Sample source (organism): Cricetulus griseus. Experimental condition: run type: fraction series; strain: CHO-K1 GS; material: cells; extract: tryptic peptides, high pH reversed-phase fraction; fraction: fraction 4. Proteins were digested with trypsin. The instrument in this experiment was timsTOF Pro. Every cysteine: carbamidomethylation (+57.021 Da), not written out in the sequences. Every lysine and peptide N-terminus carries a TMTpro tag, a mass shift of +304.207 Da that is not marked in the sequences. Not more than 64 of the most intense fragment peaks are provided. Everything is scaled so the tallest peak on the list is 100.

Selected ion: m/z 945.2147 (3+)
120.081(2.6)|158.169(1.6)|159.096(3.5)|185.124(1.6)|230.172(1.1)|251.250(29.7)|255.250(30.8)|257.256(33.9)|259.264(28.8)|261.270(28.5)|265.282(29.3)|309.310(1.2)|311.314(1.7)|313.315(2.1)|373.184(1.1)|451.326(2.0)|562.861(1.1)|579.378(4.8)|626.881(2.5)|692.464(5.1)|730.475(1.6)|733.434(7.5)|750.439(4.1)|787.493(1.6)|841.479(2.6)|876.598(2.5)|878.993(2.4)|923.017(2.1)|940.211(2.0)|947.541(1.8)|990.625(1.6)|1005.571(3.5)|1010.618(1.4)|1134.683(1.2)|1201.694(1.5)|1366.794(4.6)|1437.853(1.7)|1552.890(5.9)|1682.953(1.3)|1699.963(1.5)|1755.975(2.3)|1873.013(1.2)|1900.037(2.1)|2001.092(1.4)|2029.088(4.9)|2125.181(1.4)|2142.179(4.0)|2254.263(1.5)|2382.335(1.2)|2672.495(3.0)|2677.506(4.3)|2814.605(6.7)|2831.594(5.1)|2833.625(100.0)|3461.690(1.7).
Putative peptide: KWSIENVSFGSGGALLQK, probability 0.90
Calculated monoisotopic mass: 2832.6319 Da
Intensity explained: 40%
Cleavages seen: 13 of 17
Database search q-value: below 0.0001
Ions assigned: 120.08 immonium F; 451.33 y1; 579.38 y2; 626.88 b5++; 692.46 y3; 733.43 b7++; 841.48 b9-H2O++; 876.60 y5; 878.99 b10++; 990.63 y7; 1010.62 b3; 1134.68 y9; 1366.79 b6; 1552.89 b8; 1682.95 b9-NH3; 1699.96 b9; 2001.09 a14; 2029.09 b14; 2125.18 b15-NH3; 2142.18 b15; 2833.63 prec